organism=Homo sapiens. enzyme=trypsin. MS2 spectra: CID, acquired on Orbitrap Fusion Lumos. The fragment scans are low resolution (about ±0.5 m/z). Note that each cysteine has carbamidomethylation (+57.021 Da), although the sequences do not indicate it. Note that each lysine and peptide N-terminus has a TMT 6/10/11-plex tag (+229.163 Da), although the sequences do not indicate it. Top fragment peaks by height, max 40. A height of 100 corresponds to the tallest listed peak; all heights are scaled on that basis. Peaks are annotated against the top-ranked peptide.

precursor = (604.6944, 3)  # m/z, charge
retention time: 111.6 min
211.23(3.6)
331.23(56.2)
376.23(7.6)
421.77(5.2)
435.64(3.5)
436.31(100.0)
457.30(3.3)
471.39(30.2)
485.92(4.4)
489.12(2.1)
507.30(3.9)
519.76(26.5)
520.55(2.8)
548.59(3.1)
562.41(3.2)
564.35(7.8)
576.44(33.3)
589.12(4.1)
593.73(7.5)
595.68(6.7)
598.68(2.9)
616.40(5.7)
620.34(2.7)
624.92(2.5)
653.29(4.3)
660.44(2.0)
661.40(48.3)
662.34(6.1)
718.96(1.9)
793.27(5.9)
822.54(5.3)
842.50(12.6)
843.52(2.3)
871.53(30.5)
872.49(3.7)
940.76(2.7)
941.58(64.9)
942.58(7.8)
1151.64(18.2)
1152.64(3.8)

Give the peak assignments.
{"y4^2": 331.23, "y1": 376.23, "b6^2": 421.77, "y6^2": 436.31, "b7^2": 471.39, "y7^2": 485.92, "y2": 507.30, "b8^2": 519.76, "y3": 564.35, "b9^2": 576.44, "b4": 616.40, "b10^2": 624.92, "y4": 661.40, "y4 M+1": 662.34, "b6": 842.50, "b6 M+1": 843.52, "y6": 871.53, "y6 M+1": 872.49, "b7": 941.58, "b7 M+1": 942.58, "b9": 1151.64, "b9 M+1": 1152.64}

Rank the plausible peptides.
SVLSPEVPLPGMK
Reliability: confident

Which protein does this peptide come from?
Dedicator of cytokinesis protein 7 (DOCK7, Q96N67), residues 699 to 711.